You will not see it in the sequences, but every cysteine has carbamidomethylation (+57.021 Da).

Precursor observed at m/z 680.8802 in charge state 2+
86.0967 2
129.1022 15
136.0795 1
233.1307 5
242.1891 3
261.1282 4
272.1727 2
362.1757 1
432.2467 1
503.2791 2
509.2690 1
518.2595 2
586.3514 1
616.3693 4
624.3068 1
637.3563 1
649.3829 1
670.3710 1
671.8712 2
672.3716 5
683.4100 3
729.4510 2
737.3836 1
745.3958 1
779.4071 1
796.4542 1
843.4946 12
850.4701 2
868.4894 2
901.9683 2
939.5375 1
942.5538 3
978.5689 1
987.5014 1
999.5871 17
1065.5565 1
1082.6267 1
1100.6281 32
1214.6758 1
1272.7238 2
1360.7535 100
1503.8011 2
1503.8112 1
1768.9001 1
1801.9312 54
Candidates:
  M(+15.99)LTGVNILADAVK (0.99)
Error: +2.0 ppm
Intensity explained: 69%
Cleavages seen: 8 of 12
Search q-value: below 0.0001
Fragment matches: 432.2467 -> y4; 503.2791 -> y5; 616.3693 -> y6; 729.4510 -> y7; 843.4946 -> y8; 942.5538 -> y9; 999.5871 -> y10; 1100.6281 -> y11; 261.1282 -> b2; 362.1757 -> b3; 518.2595 -> b5; 745.3958 -> b7; 129.1022 -> y1-H2O; 1082.6267 -> y11-H2O; 233.1307 -> a2; 671.8712 -> prec-H2O++; 672.3716 -> prec-NH3++; 1360.7535 -> prec; 86.0967 -> immonium L/I
Likely also present: LKPSNPADLEKLLDAAGYK (3+), giving 242.1891 -> b2; 509.2690 -> y5; 737.3836 -> y7; 850.4701 -> y8; 978.5689 -> y9; 1065.5565 -> b10; 1503.8112 -> y14; 1801.9312 -> y17

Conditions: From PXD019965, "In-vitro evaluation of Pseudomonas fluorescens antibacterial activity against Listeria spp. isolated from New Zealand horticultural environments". Sample organism: Pseudomonas fluorescens. Experimental condition: material: cells; medium: BHI broth; time: 24 h growth; extract: whole-cell lysate, tryptic digest. The proteins were cleaved with trypsin. Note that the instrument was TripleTOF 6600.